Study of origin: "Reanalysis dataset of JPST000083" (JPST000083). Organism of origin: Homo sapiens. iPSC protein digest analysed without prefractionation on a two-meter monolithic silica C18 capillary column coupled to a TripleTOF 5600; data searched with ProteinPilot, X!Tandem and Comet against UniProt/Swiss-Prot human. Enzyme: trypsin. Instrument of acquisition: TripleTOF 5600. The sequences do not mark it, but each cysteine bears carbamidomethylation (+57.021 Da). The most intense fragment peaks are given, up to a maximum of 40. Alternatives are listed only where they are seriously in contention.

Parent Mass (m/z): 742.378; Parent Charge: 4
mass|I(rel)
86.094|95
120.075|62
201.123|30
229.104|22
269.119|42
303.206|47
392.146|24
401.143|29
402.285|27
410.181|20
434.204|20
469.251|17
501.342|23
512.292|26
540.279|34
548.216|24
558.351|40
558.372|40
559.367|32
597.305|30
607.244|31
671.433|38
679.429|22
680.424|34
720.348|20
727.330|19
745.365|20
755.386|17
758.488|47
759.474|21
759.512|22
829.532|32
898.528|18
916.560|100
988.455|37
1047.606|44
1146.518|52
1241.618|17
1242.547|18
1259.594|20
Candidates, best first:
- ASPGNLSQFEDILFGNNDMSASIGVVGVK: probable
Theoretical neutral mass: 2965.4491 Da; Explained intensity: 54%; Bonds covered: 12 of 28; Species: Homo sapiens; Neutral mass: 2965.483 Da; Stretches of unproven order: A1-L6, S7-Q8, F9-D11, L13-D18, G27-K29
Explained peaks: L/I immonium 86.09, y(3) 303.21, int. FED 392.15, int. GNND 401.14, y(5) 501.34, b(6) 540.28, y(6) 558.35, int. PGNLSQ 597.31, y(7) 671.43, b(8) 755.39, y(8) 758.49, y(9) 829.53, y(10)-H2O 898.53, y(10) 916.56, y(11) 1047.61, b(11) 1146.52, b(12)-NH3 1242.55, b(12) 1259.59